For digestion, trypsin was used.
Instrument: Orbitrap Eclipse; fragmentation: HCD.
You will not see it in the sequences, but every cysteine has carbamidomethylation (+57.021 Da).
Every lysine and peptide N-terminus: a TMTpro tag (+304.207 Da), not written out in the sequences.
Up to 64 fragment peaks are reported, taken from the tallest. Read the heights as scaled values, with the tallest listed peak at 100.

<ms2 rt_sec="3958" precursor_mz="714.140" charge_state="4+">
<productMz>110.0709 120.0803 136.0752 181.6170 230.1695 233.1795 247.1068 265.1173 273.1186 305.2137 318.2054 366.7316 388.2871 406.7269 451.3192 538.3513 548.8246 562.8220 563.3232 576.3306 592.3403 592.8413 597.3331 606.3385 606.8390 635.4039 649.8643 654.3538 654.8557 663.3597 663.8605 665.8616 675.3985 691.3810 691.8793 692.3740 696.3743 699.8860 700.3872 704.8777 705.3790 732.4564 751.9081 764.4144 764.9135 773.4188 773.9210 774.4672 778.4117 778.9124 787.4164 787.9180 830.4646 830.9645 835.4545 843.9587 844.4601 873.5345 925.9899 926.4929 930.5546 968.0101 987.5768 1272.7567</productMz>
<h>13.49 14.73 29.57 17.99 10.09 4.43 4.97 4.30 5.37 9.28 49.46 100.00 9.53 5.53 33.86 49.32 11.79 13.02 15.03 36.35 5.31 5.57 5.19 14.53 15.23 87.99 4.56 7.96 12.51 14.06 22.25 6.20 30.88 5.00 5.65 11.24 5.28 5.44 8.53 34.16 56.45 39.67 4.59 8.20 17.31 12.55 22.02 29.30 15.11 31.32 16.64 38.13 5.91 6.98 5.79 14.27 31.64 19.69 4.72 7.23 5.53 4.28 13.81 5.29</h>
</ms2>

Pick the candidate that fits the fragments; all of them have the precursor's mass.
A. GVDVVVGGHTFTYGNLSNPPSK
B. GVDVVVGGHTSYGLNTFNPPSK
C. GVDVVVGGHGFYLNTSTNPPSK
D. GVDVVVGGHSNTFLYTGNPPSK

Choice D (GVDVVVGGHSNTFLYTGNPPSK).

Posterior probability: 99%
Peak annotations:
y1 451.3192
y2 538.3513
y3 635.4039
y3²⁺ 318.2054
y4 732.4564
y4²⁺ 366.7316
y11²⁺ 764.9135
b3 576.3306
b4 675.3985
b5 774.4672
b6 873.5345
b7 930.5546
b8 987.5768
b9²⁺ 562.8220
b10²⁺ 606.3385
b11²⁺ 663.3597
b13²⁺ 787.4164
b14²⁺ 843.9587
b10-H2O²⁺ 597.3331
b11-H2O²⁺ 654.3538
b12-H2O²⁺ 704.8777
b13-H2O²⁺ 778.4117
internal YT-H2O 247.1068
internal YT 265.1173
internal TGN 273.1186
immonium H 110.0709
immonium F 120.0803
immonium Y 136.0752
tag ion 305.2137
b9²⁺ isotope 563.3232
b10²⁺ isotope 606.8390
b11-H2O²⁺ isotope 654.8557
b11²⁺ isotope 663.8605
b12-H2O²⁺ isotope 705.3790